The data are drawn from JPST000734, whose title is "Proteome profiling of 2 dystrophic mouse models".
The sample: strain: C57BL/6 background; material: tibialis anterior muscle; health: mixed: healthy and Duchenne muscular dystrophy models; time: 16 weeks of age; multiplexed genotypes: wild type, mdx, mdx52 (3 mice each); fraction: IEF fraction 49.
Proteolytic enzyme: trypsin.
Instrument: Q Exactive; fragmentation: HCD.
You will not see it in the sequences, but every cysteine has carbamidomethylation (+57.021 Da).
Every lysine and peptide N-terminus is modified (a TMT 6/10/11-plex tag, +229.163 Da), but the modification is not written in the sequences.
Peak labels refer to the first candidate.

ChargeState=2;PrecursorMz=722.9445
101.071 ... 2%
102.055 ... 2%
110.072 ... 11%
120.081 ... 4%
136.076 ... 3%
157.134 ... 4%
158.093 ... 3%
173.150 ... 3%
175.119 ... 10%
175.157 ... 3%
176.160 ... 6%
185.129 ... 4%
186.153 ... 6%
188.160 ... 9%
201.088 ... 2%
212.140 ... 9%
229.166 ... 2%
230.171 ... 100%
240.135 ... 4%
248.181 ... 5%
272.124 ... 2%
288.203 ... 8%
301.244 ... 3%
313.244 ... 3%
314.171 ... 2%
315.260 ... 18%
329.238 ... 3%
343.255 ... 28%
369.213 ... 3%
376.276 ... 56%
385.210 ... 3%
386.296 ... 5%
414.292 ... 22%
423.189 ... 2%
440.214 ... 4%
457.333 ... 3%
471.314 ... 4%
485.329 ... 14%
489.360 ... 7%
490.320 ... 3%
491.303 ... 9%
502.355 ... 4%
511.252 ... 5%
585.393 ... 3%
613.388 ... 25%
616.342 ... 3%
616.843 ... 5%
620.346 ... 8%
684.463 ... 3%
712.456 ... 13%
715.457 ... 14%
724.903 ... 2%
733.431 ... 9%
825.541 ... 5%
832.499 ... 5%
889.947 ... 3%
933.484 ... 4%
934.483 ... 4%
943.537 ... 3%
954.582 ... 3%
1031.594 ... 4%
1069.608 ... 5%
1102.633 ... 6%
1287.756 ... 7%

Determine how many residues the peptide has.
9 amino acid residues.

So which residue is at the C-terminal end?
Residue: lysine (K).

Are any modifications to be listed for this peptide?
No modification to report.

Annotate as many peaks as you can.
| m/z | ion |
|---|---|
| 376.276 | y1 |
| 491.303 | y2 |
| 620.346 | y3 |
| 733.431 | y4 |
| 832.499 | y5 |
| 1031.594 | y7 |
| 1102.633 | y8 |
| 343.255 | b1 |
| 414.292 | b2 |
| 485.329 | b3 |
| 613.388 | b4 |
| 712.456 | b5 |
| 825.541 | b6 |
| 954.582 | b7 |
| 1069.608 | b8 |
| 943.537 | y6-NH3 |
| 315.260 | a1 |
| 386.296 | a2 |
| 457.333 | a3 |
| 585.393 | a4 |
| 684.463 | a5 |
| 101.071 | imm Q |
| 102.055 | imm E |
| 230.171 | cleaved tag |

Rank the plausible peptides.
#1 LAAQVLEDK (high)

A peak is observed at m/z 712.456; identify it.
Ion: b5. m/z: 712.456. Corresponds to the first 5 residues (LAAQV), charge 1+.

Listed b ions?
b1, b2, b3, b4, b5, b6, b7 and b8.